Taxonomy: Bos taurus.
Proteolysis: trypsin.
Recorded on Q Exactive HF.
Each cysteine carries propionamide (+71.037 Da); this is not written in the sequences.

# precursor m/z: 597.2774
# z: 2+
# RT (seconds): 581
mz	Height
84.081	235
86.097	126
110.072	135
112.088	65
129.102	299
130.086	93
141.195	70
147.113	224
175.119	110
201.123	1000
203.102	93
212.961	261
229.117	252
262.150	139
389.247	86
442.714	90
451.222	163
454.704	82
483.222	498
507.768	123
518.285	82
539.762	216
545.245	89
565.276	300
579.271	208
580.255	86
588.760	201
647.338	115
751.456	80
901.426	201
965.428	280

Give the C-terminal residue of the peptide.
It is lysine (K).

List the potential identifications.
DLGNM[Oxidation]EENKK
Est. probability: 99%

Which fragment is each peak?
y1 147.113
y3 389.247
y4 518.285
y5 647.338
y7^2 454.704
y8 965.428
y8^2 483.222
y9^2 539.762
b2 229.117
y1-H2O 129.102
y1-NH3 130.086
y8-CH4SO^2 451.222
a2 201.123
precursor-CH4SO^2 565.276
precursor-NH3^2 588.760
K-NH3 immonium 84.081
L/I immonium 86.097

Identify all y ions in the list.
y1, y3, y4, y5, y7, y8 and y9.